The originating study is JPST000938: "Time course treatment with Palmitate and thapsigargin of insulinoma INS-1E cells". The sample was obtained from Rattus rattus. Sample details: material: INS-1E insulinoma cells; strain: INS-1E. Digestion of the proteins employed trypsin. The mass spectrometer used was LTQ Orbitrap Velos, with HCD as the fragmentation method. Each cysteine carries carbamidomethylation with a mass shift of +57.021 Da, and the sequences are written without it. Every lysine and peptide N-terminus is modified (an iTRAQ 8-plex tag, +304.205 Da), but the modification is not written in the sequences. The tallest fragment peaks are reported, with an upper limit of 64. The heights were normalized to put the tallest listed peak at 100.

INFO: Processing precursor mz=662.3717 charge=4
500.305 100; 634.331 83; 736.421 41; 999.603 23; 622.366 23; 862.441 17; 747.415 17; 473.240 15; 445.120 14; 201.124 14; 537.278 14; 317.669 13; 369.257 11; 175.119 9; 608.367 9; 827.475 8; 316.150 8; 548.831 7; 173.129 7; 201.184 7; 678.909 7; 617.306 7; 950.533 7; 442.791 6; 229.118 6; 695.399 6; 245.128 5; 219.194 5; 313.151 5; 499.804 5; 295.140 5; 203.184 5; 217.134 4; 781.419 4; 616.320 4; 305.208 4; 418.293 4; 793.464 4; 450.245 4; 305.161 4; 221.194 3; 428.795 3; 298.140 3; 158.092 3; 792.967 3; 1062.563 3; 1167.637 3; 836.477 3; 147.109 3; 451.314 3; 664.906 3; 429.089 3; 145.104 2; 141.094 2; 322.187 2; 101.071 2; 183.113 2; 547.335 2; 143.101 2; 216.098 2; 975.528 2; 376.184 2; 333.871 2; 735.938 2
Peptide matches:
#1 KFDPFLDLSLDIPSQFR: 0.99
Modifications: only the fixed ones | Molecular formula: C110[13C]14H192N28[15N]2O33 | Mass error: -3.8 ppm | Share of listed intensity explained: 85% | Neutral mass: 2645.458 Da | Order not fixed by the main ion series: none
Ion assignments: Imm-Q = 101.071, y1-NH3 = 158.092, internal LS-CO = 173.129, y1 = 175.119, internal LS-H2O = 183.113, internal LS = 201.124, internal SQ = 216.098, internal PF-CO = 217.134, internal LD = 229.118, internal PF = 245.128, internal PSQ-H2O = 295.140, internal DLS-H2O = 298.140, y2-NH3 = 305.161, cleaved tag = 305.208, internal PSQ = 313.151, internal DLS = 316.150, y5^2 = 317.669, y2 = 322.187, b1^2 = 369.257, internal FLD = 376.184, b2^2 = 442.791, y3 = 450.245, internal DPFL = 473.240, b3^2 = 500.305, y4 = 537.278, b4^2 = 548.831, y5-H2O = 616.320, y5-NH3 = 617.306, b5^2 = 622.366, y5 = 634.331, b6^2 = 678.909, b7^2 = 736.421, y6 = 747.415, b8^2 = 792.967, b8^2 isotope = 793.464, b9-H2O^2 = 827.475, b9^2 = 836.477, y7 = 862.441, b11^2 = 950.533, y8 = 975.528, b3 = 999.603, y9 = 1062.563